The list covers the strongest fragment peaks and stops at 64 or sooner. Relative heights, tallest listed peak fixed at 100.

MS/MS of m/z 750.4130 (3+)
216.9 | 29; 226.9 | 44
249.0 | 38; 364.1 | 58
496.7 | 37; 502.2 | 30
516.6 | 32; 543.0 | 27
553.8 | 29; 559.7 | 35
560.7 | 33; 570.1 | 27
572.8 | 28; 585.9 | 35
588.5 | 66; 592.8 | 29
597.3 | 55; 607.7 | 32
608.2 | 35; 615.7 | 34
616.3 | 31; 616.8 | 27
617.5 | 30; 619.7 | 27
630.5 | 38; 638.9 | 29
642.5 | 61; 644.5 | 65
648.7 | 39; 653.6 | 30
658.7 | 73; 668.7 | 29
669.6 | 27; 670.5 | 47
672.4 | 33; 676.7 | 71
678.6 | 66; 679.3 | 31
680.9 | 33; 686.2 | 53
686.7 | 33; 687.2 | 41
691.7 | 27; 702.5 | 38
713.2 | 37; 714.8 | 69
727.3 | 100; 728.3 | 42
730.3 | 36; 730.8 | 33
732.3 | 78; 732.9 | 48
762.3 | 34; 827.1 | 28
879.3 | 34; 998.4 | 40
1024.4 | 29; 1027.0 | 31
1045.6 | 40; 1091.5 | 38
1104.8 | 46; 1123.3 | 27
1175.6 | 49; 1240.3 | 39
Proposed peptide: QSPEALVATILQATVPQGAGAAR
Probability correct: 90%
PTMs: none | Calculated monoisotopic mass: 2248.2175 Da | Intensity explained: 14% | Backbone bonds with an ion: 5 of 22 | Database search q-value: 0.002 | From protein: Gluconokinase (gntK, Q0KCF1) | Location: 159-181 | Taxon: Cupriavidus necator | Precursor neutral mass: 2248.217 Da
Ion assignments:
502.2  y6
630.5  y7
727.3  y8
998.4  y11
676.7  y14++
553.8  b11-H2O++ or b11-NH3++
728.3  y8 13C

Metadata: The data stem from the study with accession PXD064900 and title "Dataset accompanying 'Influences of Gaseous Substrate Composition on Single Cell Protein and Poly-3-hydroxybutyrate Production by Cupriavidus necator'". Sample species: Cupriavidus necator H16. Protein cleavage by trypsin. Data acquired on Orbitrap Fusion Lumos. The fragment scans are low resolution (about ±0.5 m/z).